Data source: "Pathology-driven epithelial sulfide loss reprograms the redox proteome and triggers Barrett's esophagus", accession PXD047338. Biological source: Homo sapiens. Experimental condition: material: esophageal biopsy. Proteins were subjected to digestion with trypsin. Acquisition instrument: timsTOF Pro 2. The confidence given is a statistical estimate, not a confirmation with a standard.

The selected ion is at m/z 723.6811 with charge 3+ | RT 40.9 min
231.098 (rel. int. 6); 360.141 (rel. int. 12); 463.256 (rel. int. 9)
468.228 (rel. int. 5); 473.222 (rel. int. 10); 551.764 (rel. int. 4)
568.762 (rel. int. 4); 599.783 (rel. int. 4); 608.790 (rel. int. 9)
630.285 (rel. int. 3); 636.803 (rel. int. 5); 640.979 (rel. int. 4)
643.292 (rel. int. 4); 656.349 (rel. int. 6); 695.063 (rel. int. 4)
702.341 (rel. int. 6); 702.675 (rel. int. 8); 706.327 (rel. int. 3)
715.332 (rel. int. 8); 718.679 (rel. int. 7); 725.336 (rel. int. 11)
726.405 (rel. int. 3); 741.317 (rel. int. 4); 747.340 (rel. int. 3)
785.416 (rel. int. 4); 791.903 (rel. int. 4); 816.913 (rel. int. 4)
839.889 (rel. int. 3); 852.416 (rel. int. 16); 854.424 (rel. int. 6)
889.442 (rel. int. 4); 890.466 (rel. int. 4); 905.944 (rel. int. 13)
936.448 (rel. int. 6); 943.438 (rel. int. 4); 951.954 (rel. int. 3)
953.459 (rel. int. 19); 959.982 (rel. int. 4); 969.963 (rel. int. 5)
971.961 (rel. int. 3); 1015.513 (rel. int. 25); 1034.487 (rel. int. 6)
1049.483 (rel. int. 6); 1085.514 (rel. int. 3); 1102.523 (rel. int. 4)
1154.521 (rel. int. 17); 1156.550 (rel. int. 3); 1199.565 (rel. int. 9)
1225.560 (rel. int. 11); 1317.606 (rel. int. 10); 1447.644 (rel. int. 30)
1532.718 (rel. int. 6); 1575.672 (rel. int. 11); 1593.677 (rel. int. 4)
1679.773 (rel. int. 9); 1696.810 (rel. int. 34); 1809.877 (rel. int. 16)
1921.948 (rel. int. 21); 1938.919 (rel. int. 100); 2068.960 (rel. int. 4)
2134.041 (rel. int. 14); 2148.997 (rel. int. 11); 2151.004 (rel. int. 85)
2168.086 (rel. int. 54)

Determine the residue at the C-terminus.
That is lysine (K).

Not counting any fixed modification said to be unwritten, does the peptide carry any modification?
Yes, this peptide carries deamidation on N5 and oxidation on M14.

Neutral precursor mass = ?
2168.021 Da, found by subtracting 1.00728 from the m/z and multiplying the difference by 3.

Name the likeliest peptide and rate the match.
TEELN[Deamidated]KEVASNTEM[Oxidation]IQTSK
Estimated probability: 90%

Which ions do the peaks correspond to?
| m/z | ion |
|---|---|
| 231.098 | b2 |
| 360.141 | b3 |
| 463.256 | y4 |
| 468.228 | y8-H2O++ |
| 473.222 | b4 |
| 551.764 | b10++ |
| 568.762 | y10-H2O++ |
| 599.783 | b11-H2O++ |
| 608.790 | b11++ |
| 702.341 | parent-CH4SO+++ |
| 702.675 | parent-CH4SO+++ 13C |
| 715.332 | b13-NH3++ |
| 839.889 | y15-H2O++ |
| 852.416 | y7 |
| 936.448 | y8-NH3 |
| 953.459 | y8 |
| 969.963 | y17++ |
| 1015.513 | b9 |
| 1034.487 | y18++ |
| 1049.483 | y9-H2O |
| 1085.514 | b10-NH3 |
| 1102.523 | b10 |
| 1154.521 | y10 |
| 1199.565 | b11-NH3 |
| 1225.560 | y11 |
| 1317.606 | b12 |
| 1575.672 | b14-H2O |
| 1593.677 | b14 |
| 1679.773 | y15-NH3 |
| 1696.810 | y15 |
| 1809.877 | y16 |
| 1938.919 | y17 |

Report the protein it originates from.
Keratin, type I cytoskeletal 15 (KRT15, P19012), residues 301 to 319.

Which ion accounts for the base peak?
Peak m/z 1938.919 -> y17: the last 17 residues (ELNKEVASNTEMIQTSK), charge 1+.

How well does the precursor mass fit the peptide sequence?
The expected m/z is 723.6791, making the error +2.8 ppm.

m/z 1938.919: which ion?
It is y17 at m/z 1938.919: the last 17 residues (ELNKEVASNTEMIQTSK), charge 1+.